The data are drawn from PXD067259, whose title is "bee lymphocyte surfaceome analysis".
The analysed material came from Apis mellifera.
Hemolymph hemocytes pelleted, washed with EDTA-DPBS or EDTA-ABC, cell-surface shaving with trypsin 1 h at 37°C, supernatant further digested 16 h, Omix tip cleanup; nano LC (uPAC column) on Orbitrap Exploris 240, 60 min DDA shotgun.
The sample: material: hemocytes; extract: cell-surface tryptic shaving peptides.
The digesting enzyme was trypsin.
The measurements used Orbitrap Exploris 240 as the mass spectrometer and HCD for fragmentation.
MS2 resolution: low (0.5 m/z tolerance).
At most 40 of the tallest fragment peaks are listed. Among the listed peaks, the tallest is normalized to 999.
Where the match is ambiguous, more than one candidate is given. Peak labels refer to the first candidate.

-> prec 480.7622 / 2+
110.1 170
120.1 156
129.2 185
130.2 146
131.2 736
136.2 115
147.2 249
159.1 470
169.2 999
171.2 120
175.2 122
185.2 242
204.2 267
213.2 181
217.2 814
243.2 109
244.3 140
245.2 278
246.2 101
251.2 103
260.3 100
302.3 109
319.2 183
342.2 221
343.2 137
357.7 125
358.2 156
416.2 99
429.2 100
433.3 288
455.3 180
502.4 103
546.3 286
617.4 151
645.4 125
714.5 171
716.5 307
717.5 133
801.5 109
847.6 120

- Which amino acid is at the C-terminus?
  Lysine (K)

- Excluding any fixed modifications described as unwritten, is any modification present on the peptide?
  None to report.

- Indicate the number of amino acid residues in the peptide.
  It contains 9 residues.

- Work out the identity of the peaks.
  129.2 = y_1-H2O | 147.2 = y_1 | 204.2 = y_2 | 217.2 = a_2 | 245.2 = b_2 | 319.2 = y_3 | 416.2 = y_4-NH3 | 433.3 = y_4 | 546.3 = y_5 | 645.4 = y_6 | 716.5 = y_7 | 717.5 = y_7 M+1 | 847.6 = y_8

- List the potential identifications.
  IMAVLNDGK
Match probability: 99%
Not ruled out: nothing close

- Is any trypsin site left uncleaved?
  It has none.

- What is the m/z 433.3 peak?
  For m/z 433.3, the assignment is y_4: the last 4 residues (NDGK), charge 1+.

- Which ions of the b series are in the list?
  b2.

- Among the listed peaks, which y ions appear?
  y1, y2, y3, y4, y5, y6, y7 and y8.